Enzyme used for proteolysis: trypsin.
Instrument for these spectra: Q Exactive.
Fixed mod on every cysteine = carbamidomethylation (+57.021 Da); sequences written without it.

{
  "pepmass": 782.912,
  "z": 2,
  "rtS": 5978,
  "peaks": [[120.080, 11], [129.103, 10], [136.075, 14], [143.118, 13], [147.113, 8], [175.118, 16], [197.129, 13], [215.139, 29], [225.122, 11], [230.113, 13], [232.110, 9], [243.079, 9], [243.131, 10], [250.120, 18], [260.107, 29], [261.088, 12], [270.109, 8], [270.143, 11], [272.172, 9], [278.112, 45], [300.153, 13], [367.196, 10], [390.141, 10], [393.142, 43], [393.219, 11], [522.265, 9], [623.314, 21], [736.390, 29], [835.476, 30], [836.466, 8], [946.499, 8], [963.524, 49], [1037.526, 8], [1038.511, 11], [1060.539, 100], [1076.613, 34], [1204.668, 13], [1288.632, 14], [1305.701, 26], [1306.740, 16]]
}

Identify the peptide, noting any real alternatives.
VCTQLQVLTEAFR, 0.99

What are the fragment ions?
963.524 -> y8, 1076.613 -> y9, 835.476 -> y7, 736.390 -> y6, 260.107 -> b2, 1305.701 -> y11, 623.314 -> y5, 175.118 -> y1, 1204.668 -> y10, 393.219 -> y3, 120.080 -> immonium F, 390.141 -> int CTQ, 522.265 -> y4, 232.110 -> a2, 946.499 -> y8-NH3

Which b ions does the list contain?
b2.